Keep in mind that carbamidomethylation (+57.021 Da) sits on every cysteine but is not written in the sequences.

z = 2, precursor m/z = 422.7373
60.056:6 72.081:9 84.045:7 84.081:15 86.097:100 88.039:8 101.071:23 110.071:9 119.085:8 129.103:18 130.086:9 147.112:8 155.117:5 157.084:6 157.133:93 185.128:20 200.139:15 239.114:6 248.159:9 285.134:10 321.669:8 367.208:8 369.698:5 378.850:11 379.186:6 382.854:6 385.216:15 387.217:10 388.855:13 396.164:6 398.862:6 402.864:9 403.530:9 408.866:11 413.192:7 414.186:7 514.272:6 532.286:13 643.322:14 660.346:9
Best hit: ALQFHTK (99%)
Modified residues: none
Theoretical neutral mass: 843.4603 Da
Intensity explained: 74%
Precursor neutral mass: 843.460 Da
Explained peaks: imm. Q-NH3 = 84.05, imm. K-NH3 = 84.08, imm. L/I = 86.10, imm. Q = 101.07, imm. H = 110.07, y1-H2O = 129.10, y1-NH3 = 130.09, y1 = 147.11, a2 = 157.13, b2 = 185.13, HT internal = 239.11, y2 = 248.16, FH internal = 285.13, y5-H2O^2 = 321.67, y3-H2O = 367.21, y3 = 385.22, y6^2 = 387.22, QFH internal = 413.19, y4-H2O = 514.27, y4 = 532.29, y5-NH3 = 643.32, y5 = 660.35

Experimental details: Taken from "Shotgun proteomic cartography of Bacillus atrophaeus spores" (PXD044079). Material from Bacillus atrophaeus ATCC 9372 was analysed. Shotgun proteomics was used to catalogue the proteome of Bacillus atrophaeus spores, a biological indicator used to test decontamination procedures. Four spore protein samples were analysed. Recorded for this sample: strain: ATCC 9372; material: spores; extract: SDS-PAGE single band, trypsin digest. Peptides were generated by digestion with trypsin. Note that the instrument was Q Exactive HF.